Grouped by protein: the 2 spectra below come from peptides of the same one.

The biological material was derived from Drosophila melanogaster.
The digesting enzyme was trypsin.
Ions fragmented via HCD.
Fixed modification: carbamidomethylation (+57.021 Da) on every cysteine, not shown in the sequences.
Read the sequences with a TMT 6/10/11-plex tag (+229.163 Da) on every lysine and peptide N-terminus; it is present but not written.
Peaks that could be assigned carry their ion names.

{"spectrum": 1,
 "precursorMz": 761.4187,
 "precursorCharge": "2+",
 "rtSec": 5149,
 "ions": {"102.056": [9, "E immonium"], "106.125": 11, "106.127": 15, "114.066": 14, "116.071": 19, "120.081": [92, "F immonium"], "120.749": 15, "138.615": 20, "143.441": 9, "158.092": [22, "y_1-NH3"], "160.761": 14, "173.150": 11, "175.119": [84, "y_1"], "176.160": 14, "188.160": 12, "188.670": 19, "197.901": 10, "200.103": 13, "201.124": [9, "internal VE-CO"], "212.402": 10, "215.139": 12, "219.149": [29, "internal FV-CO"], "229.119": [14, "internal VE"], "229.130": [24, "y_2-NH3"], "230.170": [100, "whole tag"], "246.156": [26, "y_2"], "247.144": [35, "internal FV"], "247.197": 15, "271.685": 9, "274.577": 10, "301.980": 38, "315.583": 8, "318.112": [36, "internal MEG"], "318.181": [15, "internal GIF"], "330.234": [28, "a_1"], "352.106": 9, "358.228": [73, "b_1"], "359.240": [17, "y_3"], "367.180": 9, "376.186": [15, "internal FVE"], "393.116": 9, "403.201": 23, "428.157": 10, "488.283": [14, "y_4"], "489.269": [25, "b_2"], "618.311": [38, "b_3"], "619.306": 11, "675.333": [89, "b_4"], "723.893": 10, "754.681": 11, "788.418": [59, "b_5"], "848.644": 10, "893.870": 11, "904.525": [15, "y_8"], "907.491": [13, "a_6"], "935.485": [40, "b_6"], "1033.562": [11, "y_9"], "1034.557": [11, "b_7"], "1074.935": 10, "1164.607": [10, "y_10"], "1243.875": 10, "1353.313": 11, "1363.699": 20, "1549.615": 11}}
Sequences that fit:
* QMEGIFVEIAR (confidence 99%)

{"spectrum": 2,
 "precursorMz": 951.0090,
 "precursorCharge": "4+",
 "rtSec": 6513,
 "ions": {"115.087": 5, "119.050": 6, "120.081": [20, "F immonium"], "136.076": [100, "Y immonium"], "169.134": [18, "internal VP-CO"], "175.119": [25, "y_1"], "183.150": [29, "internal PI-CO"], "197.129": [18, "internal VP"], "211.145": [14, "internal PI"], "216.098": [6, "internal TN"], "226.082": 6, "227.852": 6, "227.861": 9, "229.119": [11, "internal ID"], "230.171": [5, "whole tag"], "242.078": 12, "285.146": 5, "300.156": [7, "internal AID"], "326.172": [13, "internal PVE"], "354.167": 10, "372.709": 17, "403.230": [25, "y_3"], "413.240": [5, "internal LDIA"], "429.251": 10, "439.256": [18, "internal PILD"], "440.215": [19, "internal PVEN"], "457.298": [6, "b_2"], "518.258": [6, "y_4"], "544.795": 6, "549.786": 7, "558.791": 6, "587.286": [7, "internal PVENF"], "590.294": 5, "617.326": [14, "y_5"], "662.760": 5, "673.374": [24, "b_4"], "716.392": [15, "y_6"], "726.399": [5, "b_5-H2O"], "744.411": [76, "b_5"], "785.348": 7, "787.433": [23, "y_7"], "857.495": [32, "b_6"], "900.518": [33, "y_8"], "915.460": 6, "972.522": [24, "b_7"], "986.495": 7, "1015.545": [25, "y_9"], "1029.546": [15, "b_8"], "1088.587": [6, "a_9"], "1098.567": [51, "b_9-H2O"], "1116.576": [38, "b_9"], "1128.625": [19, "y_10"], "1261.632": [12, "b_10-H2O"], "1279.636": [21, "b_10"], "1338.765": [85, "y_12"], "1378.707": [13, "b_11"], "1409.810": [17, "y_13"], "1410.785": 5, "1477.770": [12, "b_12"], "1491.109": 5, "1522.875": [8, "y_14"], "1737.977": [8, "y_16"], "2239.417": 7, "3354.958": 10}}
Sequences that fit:
* LNSEAIDGSYVVPVENFTNLAPILDIAVVDLDR (confidence 99%)

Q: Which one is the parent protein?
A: DNA damage-binding protein 1 (pic, Q9XYZ5).

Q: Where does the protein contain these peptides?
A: LNSEAIDGSYVVPVENFTNLAPILDIAVVDLDR (335-367), QMEGIFVEIAR (938-948).

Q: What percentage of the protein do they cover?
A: 44 of 1140 residues covered (4%).